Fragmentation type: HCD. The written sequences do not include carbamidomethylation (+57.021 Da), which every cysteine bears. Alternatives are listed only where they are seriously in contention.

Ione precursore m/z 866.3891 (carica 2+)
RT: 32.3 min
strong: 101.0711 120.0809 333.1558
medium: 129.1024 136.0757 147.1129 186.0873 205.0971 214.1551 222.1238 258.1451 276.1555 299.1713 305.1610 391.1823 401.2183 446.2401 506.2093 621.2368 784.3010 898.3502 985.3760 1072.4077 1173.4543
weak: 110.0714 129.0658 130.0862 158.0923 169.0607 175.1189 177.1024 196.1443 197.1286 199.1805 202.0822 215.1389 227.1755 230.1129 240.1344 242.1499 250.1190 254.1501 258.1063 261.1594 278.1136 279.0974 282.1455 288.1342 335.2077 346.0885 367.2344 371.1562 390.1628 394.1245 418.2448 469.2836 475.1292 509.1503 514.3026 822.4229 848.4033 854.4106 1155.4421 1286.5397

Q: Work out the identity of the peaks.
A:
- 147.1129: y1+
- 276.1555: y2+
- 391.1823: y3+
- 506.2093: y4+
- 621.2368: y5+
- 784.3010: y6+
- 898.3502: y7+
- 985.3760: y8+
- 1072.4077: y9+
- 1173.4543: y10+
- 1286.5397: y11+
- 205.0971: b2+
- 333.1558: b3+
- 446.2401: b4+
- 129.1024: y1-H2O+
- 130.0862: y1-NH3+
- 258.1451: y2-H2O+
- 1155.4421: y10-H2O+
- 177.1024: a2+
- 305.1610: a3+
- 418.2448: a4+
- 158.0923: int. GQ-CO
- 186.0873: int. GQ
- 197.1286: int. LT-H2O
- 199.1805: int. LL-CO
- 202.0822: int. SN
- 214.1551: int. QL-CO
- 215.1389: int. LT
- 227.1755: int. LL
- 242.1499: int. QL
- 250.1190: int. NY-CO
- 278.1136: int. NY
- 279.0974: int. YD
- 299.1713: int. GQL
- 346.0885: int. DDD
- 390.1628: int. TSSN
- 394.1245: int. YDD
- 475.1292: int. DDDE
- 509.1503: int. YDDD
- 101.0711: Imm-Q
- 120.0809: Imm-F
- 136.0757: Imm-Y

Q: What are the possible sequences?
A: FGQLLTSSNYDDDEK - 0.99

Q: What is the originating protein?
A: DNA topoisomerase 2-alpha (TOP2A, P11388), residues 142 to 156; the same sequence is also encoded elsewhere (other genes: 1).

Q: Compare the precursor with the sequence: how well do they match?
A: With a calculated m/z of 866.3890, the error comes to +0.1 ppm.

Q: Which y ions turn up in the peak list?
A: y1, y2, y3, y4, y5, y6, y7, y8, y9, y10 and y11.

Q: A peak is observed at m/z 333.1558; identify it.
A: m/z 333.1558, ion b3+, the first 3 residues (FGQ), charge 1+.